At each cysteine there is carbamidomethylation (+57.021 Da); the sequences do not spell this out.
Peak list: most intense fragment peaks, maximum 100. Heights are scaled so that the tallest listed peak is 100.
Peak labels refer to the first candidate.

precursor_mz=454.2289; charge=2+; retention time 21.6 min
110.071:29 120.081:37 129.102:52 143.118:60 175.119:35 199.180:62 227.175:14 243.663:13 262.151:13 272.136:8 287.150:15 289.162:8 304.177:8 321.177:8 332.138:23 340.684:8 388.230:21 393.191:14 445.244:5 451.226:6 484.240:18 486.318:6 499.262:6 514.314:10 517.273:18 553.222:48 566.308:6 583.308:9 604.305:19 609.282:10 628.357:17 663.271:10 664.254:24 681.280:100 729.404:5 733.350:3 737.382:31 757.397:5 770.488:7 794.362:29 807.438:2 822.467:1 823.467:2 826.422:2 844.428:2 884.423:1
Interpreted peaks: 175.119: y1, 262.151: y2, 393.191: y3, 553.222: y4, 681.280: y5, 794.362: y6, 227.175: b2, 663.271: y5-H2O, 664.254: y5-NH3, 332.138: y5-H2O++, 199.180: a2
Suggested sequence: LLQCMSR (confidence 0.99)
PTMs: only the fixed ones
Monoisotopic mass: 906.4415 Da
Explained intensity: 45%
Cleavages seen: 6 of 6
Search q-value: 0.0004
Organism: Homo sapiens
Precursor neutral mass: 906.443 Da
Stretches of unproven order: none

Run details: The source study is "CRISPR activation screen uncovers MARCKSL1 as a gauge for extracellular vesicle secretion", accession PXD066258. The biological source of the sample is Homo sapiens. Peptides were produced with trypsin as the protease. Which fragmentation method? HCD.